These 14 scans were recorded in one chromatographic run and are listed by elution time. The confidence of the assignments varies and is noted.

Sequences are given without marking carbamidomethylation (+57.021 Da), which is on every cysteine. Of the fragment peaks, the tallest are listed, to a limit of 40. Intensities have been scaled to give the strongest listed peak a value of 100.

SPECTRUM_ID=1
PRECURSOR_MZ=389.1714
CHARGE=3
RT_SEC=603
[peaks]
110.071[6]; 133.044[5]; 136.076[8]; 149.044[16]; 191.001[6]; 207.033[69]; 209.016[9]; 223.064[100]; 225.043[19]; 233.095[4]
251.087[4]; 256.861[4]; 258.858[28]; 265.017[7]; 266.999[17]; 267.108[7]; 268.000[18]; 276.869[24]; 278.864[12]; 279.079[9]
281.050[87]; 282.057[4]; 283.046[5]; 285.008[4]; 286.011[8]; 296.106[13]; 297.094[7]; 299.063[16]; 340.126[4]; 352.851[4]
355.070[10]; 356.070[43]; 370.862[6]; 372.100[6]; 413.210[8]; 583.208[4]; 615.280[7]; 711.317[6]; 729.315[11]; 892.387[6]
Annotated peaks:
mz,ion
110.071,immonium H
133.044,immonium C(cam)
136.076,immonium Y
413.210,y3
615.280,y5
711.317,y6-H2O
729.315,y6
892.387,y7
Call: LCYNSDHEK
Chance of being right: 90%
Also possible: none close
Explained intensity: 9%; Backbone bonds with an ion: 4 of 8

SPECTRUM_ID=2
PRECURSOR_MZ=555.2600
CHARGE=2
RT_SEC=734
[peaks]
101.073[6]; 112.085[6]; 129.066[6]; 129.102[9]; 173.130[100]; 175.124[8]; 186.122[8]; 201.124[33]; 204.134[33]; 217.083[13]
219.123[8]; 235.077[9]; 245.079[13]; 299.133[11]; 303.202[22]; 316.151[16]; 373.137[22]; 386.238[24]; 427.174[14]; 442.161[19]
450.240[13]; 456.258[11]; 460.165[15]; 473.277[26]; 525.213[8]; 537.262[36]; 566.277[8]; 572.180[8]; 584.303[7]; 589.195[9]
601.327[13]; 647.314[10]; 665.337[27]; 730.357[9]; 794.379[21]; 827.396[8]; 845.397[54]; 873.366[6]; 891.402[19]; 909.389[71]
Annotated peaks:
mz,ion
129.102,y1-H2O
173.130,a2
186.122,y2-H2O
201.124,b2
204.134,y2
217.083,int(DE-CO)
235.077,int(SM[+15.9949])
245.079,int(DE)
303.202,y3
316.151,b3
373.137,int(DEQ)
386.238,y4-CH4SO
427.174,b4-H2O
450.240,y4
460.165,int(DEQS)
537.262,y5
647.314,y6-H2O
665.337,y6
794.379,y7
845.397,y8-CH4SO
891.402,y8-H2O
909.389,y8
Call: SLDEQSM[+15.9949]VGK
Chance of being right: 99%
Also possible: none close
Explained intensity: 77%; Backbone bonds with an ion: 7 of 9

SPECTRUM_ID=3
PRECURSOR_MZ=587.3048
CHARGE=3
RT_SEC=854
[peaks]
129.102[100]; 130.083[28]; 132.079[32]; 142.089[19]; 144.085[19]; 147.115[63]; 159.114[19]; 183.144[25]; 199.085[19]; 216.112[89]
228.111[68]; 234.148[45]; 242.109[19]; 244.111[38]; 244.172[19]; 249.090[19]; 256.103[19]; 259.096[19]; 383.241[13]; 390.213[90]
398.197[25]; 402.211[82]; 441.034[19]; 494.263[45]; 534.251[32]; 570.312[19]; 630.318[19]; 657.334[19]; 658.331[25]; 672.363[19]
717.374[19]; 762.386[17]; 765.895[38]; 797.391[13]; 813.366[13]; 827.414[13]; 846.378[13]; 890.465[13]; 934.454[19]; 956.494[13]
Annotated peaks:
mz,ion
147.115,y1
234.148,y2
402.211,y4-H2O
534.251,y5
717.374,y13++
762.386,y7
765.895,y14++
890.465,y8
Call: TKPLAETEKVENADSK
Chance of being right: 90%
Also possible: none close
Explained intensity: 25%; Backbone bonds with an ion: 7 of 15

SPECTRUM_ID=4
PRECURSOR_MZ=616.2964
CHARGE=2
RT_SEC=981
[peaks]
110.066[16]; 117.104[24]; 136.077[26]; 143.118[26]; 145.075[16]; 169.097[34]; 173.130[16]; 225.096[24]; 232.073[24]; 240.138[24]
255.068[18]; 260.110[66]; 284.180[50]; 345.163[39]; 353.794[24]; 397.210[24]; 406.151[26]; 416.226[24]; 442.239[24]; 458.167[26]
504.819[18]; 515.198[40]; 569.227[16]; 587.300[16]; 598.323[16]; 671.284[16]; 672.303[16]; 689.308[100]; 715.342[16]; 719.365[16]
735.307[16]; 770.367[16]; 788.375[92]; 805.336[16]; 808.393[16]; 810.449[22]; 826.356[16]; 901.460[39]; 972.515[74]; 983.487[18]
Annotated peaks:
mz,ion
260.110,b2
345.163,int(CAL)
442.239,y4
671.284,y6-H2O
689.308,y6
770.367,y7-H2O
788.375,y7
901.460,y8
Call: VCALVSCASHK
Chance of being right: 99%
Also possible: none close
Explained intensity: 34%; Backbone bonds with an ion: 5 of 10

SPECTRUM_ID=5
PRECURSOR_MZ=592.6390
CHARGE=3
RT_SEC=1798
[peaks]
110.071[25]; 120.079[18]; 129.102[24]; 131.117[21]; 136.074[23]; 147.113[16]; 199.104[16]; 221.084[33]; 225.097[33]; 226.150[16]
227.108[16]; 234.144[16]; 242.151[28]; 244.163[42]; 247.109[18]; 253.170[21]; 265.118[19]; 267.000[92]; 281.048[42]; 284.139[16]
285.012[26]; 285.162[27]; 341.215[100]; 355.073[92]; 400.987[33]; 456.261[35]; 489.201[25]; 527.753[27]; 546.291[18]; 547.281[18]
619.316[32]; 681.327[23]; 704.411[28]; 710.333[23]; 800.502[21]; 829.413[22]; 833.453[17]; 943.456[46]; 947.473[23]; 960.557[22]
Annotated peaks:
mz,ion
120.079,immonium F
129.102,y1-H2O
136.074,immonium Y
147.113,y1
244.163,y2
253.170,b2-NH3
341.215,y3
456.261,b4
489.201,int(PEFD)
619.316,b5
829.413,y7
833.453,b7
943.456,y8
Call: IRGEYLTNPEFDPPK
Chance of being right: 99%
Also possible: none close
Explained intensity: 35%; Backbone bonds with an ion: 7 of 14

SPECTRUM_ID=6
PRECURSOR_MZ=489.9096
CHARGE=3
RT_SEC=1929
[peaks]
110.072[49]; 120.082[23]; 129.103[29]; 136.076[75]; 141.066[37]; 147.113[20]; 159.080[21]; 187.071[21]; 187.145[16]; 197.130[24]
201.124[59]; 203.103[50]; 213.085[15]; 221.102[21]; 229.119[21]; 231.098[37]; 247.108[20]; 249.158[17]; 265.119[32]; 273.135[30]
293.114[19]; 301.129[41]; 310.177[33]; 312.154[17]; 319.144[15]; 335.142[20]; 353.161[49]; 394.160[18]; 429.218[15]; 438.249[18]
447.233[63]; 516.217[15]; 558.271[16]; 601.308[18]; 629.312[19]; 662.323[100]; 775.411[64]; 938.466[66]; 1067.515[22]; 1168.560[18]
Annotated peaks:
mz,ion
110.072,immonium H
129.103,y1-H2O
136.076,immonium Y
147.113,y1
187.071,b2
201.124,int(LS)
203.103,int(TE-CO)
213.085,int(TE-H2O)
229.119,int(DL)
231.098,int(TE)
265.119,int(EY-CO)
273.135,int(HY-CO)
293.114,int(EY)
301.129,int(HY)
310.177,y2
394.160,int(TEY)
447.233,y3
516.217,int(SQHY)
558.271,y4-NH3
662.323,y5
775.411,y6
938.466,y7
1067.515,y8
1168.560,y9
Call: ADLTEYLSQHYK
Chance of being right: 99%
Also possible: none close
Explained intensity: 72%; Backbone bonds with an ion: 9 of 11

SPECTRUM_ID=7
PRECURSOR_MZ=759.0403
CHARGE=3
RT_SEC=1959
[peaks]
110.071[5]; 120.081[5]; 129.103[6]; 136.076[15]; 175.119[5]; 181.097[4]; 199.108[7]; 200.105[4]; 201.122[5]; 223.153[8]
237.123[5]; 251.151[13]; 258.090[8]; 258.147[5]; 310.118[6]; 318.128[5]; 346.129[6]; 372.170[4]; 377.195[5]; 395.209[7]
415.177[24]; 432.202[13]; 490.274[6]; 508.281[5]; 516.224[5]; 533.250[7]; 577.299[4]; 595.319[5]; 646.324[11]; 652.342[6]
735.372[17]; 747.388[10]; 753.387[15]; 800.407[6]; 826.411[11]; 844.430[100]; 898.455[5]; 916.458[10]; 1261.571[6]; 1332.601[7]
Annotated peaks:
mz,ion
110.071,immonium H
136.076,immonium Y
175.119,y1
181.097,int(PT-H2O)
199.108,int(PT)
201.122,int(SI)
223.153,a2
251.151,b2
258.090,int(PC)
258.147,int(LGS)
318.128,y2-NH3
377.195,b8++
395.209,b4
415.177,y3-NH3
432.202,y3
490.274,b5-H2O
508.281,b5
516.224,y4-NH3
533.250,y4
577.299,b6-H2O
595.319,b6
646.324,y5
652.342,b7
735.372,b8-H2O
747.388,y6
753.387,b8
826.411,y7-H2O
844.430,y7
898.455,b9-H2O
916.458,b9
1261.571,b12
1332.601,b13
Call: HLGSISGTYTEDAVPTLTPCR
Chance of being right: 99%
Also possible: none close
Explained intensity: 89%; Backbone bonds with an ion: 15 of 20

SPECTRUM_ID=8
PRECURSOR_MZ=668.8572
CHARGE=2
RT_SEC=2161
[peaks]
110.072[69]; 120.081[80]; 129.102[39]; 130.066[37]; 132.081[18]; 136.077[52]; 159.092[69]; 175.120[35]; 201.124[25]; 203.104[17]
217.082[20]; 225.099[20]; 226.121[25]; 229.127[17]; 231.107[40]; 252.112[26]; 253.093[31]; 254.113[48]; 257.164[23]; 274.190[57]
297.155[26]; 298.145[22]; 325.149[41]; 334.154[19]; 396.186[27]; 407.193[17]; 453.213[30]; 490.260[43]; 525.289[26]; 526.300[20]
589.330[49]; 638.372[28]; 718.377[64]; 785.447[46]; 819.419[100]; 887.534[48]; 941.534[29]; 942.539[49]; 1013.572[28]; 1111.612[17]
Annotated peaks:
mz,ion
110.072,immonium H
120.081,immonium F
175.120,y1
226.121,a3
254.113,b3
257.164,y2-NH3
274.190,y2
297.155,a4
325.149,b4
396.186,b5
453.213,b6
525.289,y4
638.372,y5
785.447,y6
941.534,y8
Call: [-17.0265]-QAAAAGVFLHNVR
Chance of being right: 99%
Also possible: none close
Explained intensity: 40%; Backbone bonds with an ion: 9 of 12

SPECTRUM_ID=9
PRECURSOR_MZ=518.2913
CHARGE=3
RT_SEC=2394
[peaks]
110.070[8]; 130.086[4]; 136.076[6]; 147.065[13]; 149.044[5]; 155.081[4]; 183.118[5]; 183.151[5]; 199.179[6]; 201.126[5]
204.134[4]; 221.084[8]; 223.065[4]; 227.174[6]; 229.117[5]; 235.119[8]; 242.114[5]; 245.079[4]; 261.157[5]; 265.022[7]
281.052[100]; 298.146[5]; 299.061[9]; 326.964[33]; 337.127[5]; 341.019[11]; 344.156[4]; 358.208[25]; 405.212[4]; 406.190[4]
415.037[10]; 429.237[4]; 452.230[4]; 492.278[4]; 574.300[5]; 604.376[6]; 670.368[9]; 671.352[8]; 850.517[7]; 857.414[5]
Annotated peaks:
mz,ion
130.086,y1-NH3
199.179,a2
204.134,y2
227.174,b2
261.157,y3
358.208,y4
429.237,y5
Call: LILDEVSLPGSAPGGK
Chance of being right: 90%
Also possible: none close
Explained intensity: 14%; Backbone bonds with an ion: 5 of 15

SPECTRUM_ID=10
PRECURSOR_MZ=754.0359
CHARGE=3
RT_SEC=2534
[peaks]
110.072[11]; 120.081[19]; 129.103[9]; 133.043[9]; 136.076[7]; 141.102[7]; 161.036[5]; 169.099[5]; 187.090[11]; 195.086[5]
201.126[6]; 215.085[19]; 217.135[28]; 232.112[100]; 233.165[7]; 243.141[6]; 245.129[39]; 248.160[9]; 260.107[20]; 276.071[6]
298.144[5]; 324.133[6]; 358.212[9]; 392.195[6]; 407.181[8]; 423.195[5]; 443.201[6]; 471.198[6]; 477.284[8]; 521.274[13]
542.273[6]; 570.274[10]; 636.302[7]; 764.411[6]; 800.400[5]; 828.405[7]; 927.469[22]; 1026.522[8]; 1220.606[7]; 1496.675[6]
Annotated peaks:
mz,ion
110.072,immonium H
120.081,immonium F
129.103,y1-H2O
133.043,a1
136.076,immonium Y
195.086,int(GH)
217.135,int(FP-CO)
232.112,a2
245.129,int(FP)
248.160,y2
260.107,b2
358.212,int(PFI)
392.195,int(FPF)
407.181,b3
423.195,int(EGHV)
471.198,int(FEGH)
521.274,y4
636.302,y5
764.411,y6
927.469,y7
1026.522,y8
1220.606,y10
1496.675,b12
Call: CVFPFIFEGHVYKDCITK
Chance of being right: 99%
Also possible: none close
Explained intensity: 74%; Backbone bonds with an ion: 9 of 17

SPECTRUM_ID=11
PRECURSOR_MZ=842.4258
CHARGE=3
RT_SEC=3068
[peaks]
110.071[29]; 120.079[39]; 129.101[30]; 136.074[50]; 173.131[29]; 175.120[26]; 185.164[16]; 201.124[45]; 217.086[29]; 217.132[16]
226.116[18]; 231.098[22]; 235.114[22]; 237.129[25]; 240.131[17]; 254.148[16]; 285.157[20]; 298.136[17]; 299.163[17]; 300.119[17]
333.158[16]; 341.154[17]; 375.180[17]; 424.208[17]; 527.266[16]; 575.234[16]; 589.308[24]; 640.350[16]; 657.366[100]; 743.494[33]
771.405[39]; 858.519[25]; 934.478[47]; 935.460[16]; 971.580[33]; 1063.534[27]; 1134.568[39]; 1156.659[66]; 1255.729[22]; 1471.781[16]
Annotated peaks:
mz,ion
120.079,immonium F
136.074,immonium Y
173.131,a2
175.120,y1
201.124,b2
231.098,int(TE)
285.157,int(QGV)
333.158,int(ANF)
640.350,y6-NH3
657.366,y6
771.405,y7
934.478,y8
1063.534,y9
1134.568,y10
Call: TVLANFLTESSDIAEYNPTQGVR
Chance of being right: 90%
Also possible: none close
Explained intensity: 47%; Backbone bonds with an ion: 7 of 22

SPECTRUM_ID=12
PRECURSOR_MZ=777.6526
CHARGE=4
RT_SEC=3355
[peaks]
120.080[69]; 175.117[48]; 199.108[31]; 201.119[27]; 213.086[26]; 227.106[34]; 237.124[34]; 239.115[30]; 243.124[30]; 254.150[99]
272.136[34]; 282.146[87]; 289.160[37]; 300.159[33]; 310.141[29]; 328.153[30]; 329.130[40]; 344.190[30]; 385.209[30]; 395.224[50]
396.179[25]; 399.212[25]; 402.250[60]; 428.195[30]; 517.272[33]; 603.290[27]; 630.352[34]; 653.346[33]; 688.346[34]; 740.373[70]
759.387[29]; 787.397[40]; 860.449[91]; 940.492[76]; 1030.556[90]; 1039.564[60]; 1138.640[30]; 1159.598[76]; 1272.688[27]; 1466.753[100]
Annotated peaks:
mz,ion
175.117,y1
329.130,int(PAC)
428.195,int(PACV)
603.290,b6
653.346,y6
740.373,y7
787.397,b8
940.492,y9
1039.564,y10
1138.640,y11
1466.753,y14
Call: M[+15.9949]GVEAVLALLEATPETPACVVSLSGNHAVR
Chance of being right: 90%
Also possible: none close
Explained intensity: 31%; Backbone bonds with an ion: 9 of 29

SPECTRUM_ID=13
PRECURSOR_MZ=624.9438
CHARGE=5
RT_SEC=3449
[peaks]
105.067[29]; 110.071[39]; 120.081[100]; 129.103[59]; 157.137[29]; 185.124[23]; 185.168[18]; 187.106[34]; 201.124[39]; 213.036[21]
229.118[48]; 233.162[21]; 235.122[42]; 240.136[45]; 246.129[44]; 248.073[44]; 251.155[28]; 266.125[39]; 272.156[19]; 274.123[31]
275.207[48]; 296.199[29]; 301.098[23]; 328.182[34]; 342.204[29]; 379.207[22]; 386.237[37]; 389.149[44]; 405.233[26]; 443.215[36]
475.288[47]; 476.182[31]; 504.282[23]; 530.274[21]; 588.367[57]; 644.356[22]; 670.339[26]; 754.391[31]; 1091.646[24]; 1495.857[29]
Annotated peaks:
mz,ion
110.071,immonium H
120.081,immonium F
129.103,y1-H2O
272.156,b3
275.207,y2
342.204,int(LDL)
379.207,int(LHQ)
386.237,y3-H2O
389.149,int(CLD)
443.215,int(DVLD)
475.288,y4
476.182,int(SCLD)
588.367,y5
1091.646,y10
1495.857,y14
Call: IASCLDVLDLFLHQPHAVLGSFVLAEKK
Chance of being right: 60%
Also possible: none close

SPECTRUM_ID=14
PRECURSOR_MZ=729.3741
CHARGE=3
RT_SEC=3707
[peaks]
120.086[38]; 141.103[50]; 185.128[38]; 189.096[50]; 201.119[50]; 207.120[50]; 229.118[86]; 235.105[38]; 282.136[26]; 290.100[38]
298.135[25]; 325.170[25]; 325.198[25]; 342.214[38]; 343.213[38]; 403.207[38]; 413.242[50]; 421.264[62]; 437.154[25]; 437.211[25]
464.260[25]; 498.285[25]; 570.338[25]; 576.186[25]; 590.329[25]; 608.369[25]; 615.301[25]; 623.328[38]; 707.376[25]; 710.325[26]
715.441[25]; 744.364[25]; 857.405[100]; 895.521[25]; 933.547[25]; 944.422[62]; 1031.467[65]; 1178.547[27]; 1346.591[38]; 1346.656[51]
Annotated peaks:
mz,ion
229.118,b2
290.100,int(SSD)
413.242,b4
421.264,y3
857.405,y7
1031.467,y9
1178.547,y10
1346.656,y12
Call: DILALSNLPAFSSFSSDFVR
Chance of being right: 90%
Also possible: none close
Explained intensity: 32%; Backbone bonds with an ion: 7 of 19

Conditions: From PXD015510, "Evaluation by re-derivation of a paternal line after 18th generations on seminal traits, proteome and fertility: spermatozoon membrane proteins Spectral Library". In terms of species, the sample is from Oryctolagus cuniculus cuniculus. Recorded for this sample: strain: paternal line R; material: spermatozoa. The enzyme used for digestion was trypsin. Tandem mass spectra were obtained on TripleTOF 5600.